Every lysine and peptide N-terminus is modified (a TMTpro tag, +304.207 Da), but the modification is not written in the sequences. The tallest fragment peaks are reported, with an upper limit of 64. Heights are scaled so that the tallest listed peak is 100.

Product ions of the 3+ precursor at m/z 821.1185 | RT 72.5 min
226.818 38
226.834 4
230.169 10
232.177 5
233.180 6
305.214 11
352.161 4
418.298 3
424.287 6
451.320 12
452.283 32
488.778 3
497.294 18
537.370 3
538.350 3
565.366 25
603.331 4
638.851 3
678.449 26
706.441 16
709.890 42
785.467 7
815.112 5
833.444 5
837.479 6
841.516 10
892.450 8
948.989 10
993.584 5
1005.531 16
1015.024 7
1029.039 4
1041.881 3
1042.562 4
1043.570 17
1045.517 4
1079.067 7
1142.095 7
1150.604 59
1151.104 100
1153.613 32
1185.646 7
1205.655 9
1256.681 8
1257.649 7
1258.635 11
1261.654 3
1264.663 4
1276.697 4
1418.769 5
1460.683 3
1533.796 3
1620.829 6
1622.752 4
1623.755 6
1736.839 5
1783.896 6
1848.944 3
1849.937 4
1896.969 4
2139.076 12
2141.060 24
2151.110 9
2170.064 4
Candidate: FIIYSDAAAPDRMPASK
Conf.: 99%
Formula: C99[13C]14H179N23[15N]4O31S
Calculated mass: 2460.3332 Da
Precursor mass error: +0.2 ppm
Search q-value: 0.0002
Taxon: Bdellovibrio bacteriovorus
Measured neutral mass: 2460.334 Da
Order taken from the database: P10-D11, P14-A15
Peak annotations: 305.21 tag ion | 424.29 a_1 | 451.32 y_1 | 452.28 b_1 | 488.78 y_6-NH3 2+ | 497.29 y_6 2+ | 537.37 a_2 | 538.35 y_2 | 565.37 b_2 | 603.33 y_8 2+ | 638.85 y_9 2+ | 678.45 b_3 | 706.44 y_4 | 709.89 y_11 2+ | 815.11 precursor-H2O 3+ | 837.48 y_5 | 841.52 b_4 | 892.45 y_14 2+ | 948.99 y_15 2+ | 993.58 y_6 | 1005.53 y_16 2+ | 1043.57 b_6 | 1185.65 b_8 | 1205.66 y_8 | 1256.68 b_9 | 1276.70 y_9 | 1418.77 y_11 | 1533.80 y_12 | 1620.83 y_13 | 1783.90 y_14 | 1896.97 y_15

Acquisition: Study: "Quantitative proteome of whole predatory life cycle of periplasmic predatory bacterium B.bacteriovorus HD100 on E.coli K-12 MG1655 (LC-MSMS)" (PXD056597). Organism(s): Bdellovibrio bacteriovorus HD100. Experimental condition: strain: HD100 and K-12 MG1655; material: cell pellet; genotype: wild type; medium: Ca/HEPES buffer. The peptides come from proteins digested with trypsin. Spectra were acquired on Orbitrap Fusion Lumos.